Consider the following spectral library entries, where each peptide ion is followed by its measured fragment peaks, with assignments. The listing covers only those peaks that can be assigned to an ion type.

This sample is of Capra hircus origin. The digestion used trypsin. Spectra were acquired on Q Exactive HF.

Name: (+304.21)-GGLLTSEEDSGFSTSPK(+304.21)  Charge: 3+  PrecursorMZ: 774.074
{102.055, 32} Imm-E
{274.688, 30} y2++
{305.209, 41} tag ion
{419.250, 27} b2
{451.314, 75} y1
{477.259, 19} y6-NH3++
{504.340, 18} a3
{532.332, 83} b3
{548.366, 100} y2
{635.398, 20} y3
{645.418, 82} b4
{728.446, 13} b5-H2O
{736.446, 16} y4
{746.466, 35} b5
{815.483, 19} b6-H2O
{823.477, 23} y5
{962.539, 24} b7
{1091.586, 17} b8
{1332.663, 14} b11-H2O
Est. probability: 0.99

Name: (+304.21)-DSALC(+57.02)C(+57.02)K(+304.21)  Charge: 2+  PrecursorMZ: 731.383
{133.043, 29} Imm-C(cam)
{305.209, 15} tag ion
{420.236, 100} b1
{451.315, 18} y1
{479.272, 13} a2
{489.255, 8} b2-H2O
{507.269, 32} b2
{550.310, 29} a3
{560.295, 30} b3-H2O
{578.307, 80} b3
{611.351, 14} y2
{663.391, 18} a4
{691.392, 65} b4
{771.375, 20} y3
{823.429, 17} a5
{851.416, 20} b5
{884.461, 10} y4
{1042.523, 9} y6
Est. probability: 0.99

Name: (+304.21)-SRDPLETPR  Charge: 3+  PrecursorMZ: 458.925
{102.055, 10} Imm-E
{112.087, 23} Imm-R-NH3
{158.093, 15} y1-NH3
{175.119, 45} y1
{183.150, 16} internal-PL-CO
{211.145, 10} internal-PL
{213.087, 6} internal-DP
{255.145, 47} y2-NH3
{272.172, 26} y2
{274.675, 25} b2++
{332.188, 100} b3++
{340.187, 8} internal-PLE
{373.219, 18} y3
{380.715, 14} b4++
{392.241, 7} b1
{437.257, 14} b5++
{441.235, 8} internal-PLET
{484.254, 13} y4-H2O
{501.778, 31} b6++
{502.266, 34} y4
{531.319, 6} b2-NH3
{615.349, 15} y5
{646.342, 43} b3-NH3
{694.391, 5} y6-H2O
{695.371, 7} y6-NH3
{712.399, 80} y6
Est. probability: 0.99

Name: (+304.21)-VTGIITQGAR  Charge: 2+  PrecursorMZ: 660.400
{101.071, 6} Imm-Q
{112.087, 6} Imm-R-NH3
{158.092, 12} y1-NH3
{175.119, 36} y1
{230.114, 7} internal-TQ
{272.161, 10} internal-TGI
{286.151, 12} y3-NH3
{287.135, 7} internal-TQG
{303.177, 10} y3
{305.210, 17} tag ion
{358.172, 5} internal-TQGA
{376.284, 14} a1
{385.245, 5} internal-TGII
{404.278, 48} b1
{414.209, 9} y4-NH3
{431.237, 8} y4
{505.325, 7} b2
{515.255, 9} y5-NH3
{532.283, 19} y5
{562.346, 18} b3
{645.368, 25} y6
{647.436, 7} a4
{651.389, 4} precursor-H2O++
{675.430, 20} b4
{758.451, 7} y7
{788.512, 8} b5
{815.473, 37} y8
{898.512, 6} y9-H2O
{916.521, 100} y9
Est. probability: 0.99

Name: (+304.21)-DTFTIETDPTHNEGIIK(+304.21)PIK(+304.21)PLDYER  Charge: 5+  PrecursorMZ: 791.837
{102.055, 17} Imm-E
{110.071, 100} Imm-H
{171.113, 9} internal-GI
{175.119, 44} y1
{187.144, 18} internal-TI-CO
{213.088, 8} internal-DP
{215.139, 11} internal-TI
{239.114, 8} internal-TH
{243.134, 8} internal-IE
{252.109, 15} internal-HN
{326.172, 9} internal-PLD
{420.236, 71} b1
{450.208, 7} internal-PTHN
{467.225, 60} y3
{503.271, 21} b2-H2O
{521.283, 54} b2
{640.360, 15} a3
{643.442, 8} internal-IK(+304.21)P
{650.343, 11} b3-H2O
{668.352, 51} b3
{717.445, 8} y13+++
{717.914, 45} y9++
{751.390, 56} b4-H2O
{769.400, 59} b4
{844.154, 8} y16+++
{844.491, 16} y16+++ M+1
{864.474, 8} b5-H2O
{882.485, 20} b5
{910.195, 10} y18+++
{934.065, 8} y10++
{1011.531, 13} b6
{1075.658, 8} y13++
{1227.600, 25} b8
{1434.829, 31} y9
Est. probability: 0.99